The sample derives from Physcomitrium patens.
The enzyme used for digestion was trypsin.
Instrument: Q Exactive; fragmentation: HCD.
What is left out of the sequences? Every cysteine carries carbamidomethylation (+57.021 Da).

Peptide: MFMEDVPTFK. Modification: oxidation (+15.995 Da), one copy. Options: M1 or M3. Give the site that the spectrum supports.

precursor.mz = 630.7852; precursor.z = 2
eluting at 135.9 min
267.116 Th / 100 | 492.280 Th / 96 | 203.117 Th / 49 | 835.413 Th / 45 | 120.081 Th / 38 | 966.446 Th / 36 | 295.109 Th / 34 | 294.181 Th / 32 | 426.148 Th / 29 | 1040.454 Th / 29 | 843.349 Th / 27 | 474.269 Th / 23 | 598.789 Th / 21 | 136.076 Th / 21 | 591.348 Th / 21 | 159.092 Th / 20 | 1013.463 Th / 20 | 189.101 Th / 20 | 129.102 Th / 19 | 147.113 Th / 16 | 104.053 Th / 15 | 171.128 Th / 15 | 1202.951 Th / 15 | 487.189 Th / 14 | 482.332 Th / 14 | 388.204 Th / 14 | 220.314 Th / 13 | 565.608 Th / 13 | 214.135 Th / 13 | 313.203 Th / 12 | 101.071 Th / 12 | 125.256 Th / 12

The modification lies on M1, hence M(ox)FMEDVPTFK. Localization to M1 is in line with b2 at 295.109 and y8 at 966.446; localization to M3 is not.

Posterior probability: 99%
Matched peaks: 104.053 [M immonium], 120.081 [F immonium], 129.102 [y1-H2O], 147.113 [y1], 267.116 [a2], 294.181 [y2], 295.109 [b2], 426.148 [b3], 474.269 [y4-H2O], 492.280 [y4], 591.348 [y5], 835.413 [y7], 966.446 [y8]